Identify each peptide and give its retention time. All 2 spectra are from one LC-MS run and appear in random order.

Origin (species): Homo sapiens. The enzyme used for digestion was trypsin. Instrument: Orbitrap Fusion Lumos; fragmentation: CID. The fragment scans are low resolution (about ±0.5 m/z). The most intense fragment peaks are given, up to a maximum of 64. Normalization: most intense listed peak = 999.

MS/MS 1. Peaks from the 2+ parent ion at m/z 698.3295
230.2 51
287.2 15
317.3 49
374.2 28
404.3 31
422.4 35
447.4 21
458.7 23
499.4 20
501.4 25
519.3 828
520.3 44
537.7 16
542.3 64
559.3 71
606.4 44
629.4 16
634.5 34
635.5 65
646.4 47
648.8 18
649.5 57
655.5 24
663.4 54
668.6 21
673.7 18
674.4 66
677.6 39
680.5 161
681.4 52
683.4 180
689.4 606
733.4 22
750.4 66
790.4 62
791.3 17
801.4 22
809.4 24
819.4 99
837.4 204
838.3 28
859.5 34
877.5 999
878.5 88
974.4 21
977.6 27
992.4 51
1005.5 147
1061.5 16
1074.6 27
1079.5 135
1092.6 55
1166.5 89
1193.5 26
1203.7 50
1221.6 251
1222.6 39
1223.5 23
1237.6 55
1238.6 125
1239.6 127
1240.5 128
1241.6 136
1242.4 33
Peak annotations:
559.3,y5
646.4,y6 +S
733.4,y7 +S
790.4,y8 +G
877.5,y9 +S
992.4,y10 +D
1079.5,y11 +S
317.3,b1 +(tmt)-S
404.3,b2 +S
519.3,b3 +D
606.4,b4 +S
663.4,b5 +G
750.4,b6 +S
837.4,b7 +S
1005.5,b9 +PA
1092.6,b10 +S
1221.6,b11 +E
374.2,y3-NH3
542.3,y5-NH3
629.4,y6-NH3
859.5,y9-H2O
974.4,y10-H2O
1061.5,y11-H2O
501.4,b3-H2O
819.4,b7-H2O
1074.6,b10-H2O
1203.7,b11-H2O
635.5,a5
977.6,a9
689.4,prec-H2O++
520.3,b3 13C
791.3,y8 13C
838.3,b7 13C
878.5,y9 13C
1222.6,b11 13C
Top candidate: (tmt)-SSDSGSSPASER - 99%
RT: 13.3 min

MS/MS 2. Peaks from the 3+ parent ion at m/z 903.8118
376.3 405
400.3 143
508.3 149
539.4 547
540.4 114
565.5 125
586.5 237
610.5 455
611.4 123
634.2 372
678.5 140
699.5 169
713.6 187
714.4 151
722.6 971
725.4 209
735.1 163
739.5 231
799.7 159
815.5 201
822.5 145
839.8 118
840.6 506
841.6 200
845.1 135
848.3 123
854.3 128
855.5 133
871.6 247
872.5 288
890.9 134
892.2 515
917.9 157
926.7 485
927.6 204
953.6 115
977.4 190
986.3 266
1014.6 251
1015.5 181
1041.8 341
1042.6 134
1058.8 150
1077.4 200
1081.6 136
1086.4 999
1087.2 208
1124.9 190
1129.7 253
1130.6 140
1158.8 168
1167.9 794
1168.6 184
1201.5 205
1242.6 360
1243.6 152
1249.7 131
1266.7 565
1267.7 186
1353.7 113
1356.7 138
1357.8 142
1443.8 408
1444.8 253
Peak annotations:
376.3,y1 +K(tmt)
539.4,y2 +Y
610.5,y3 +A
739.5,y4 +E
840.6,y5 +T
953.6,y6 +L
1266.7,y9 +PES
634.2,y9++
1353.7,y10 +S
400.3,b2 +(tmt)-AV
586.5,b3 +W
1014.6,b7
1129.7,b8 +D
1242.6,b9 +I
1356.7,b10 +N
1443.8,b11 +S
722.6,b11++
986.3,b16++
1086.4,b18++ +EA
1167.9,b19++ +Y
822.5,y5-H2O
1249.7,y9-NH3
725.4,y11-H2O++
713.6,b11-H2O++
926.7,b15-H2O++
1041.8,b17-H2O++
1158.8,b19-H2O++
540.4,y2 13C
611.4,y3 13C
841.6,y5 13C
1015.5,b7 13C
1130.6,b8 13C
1243.6,b9 13C
1267.7,y9 13C
1357.8,b10 13C
1444.8,b11 13C
Top candidate: (tmt)-AVWPTMVDINSPESLTEAYK(tmt) - 99%
RT: 138.4 min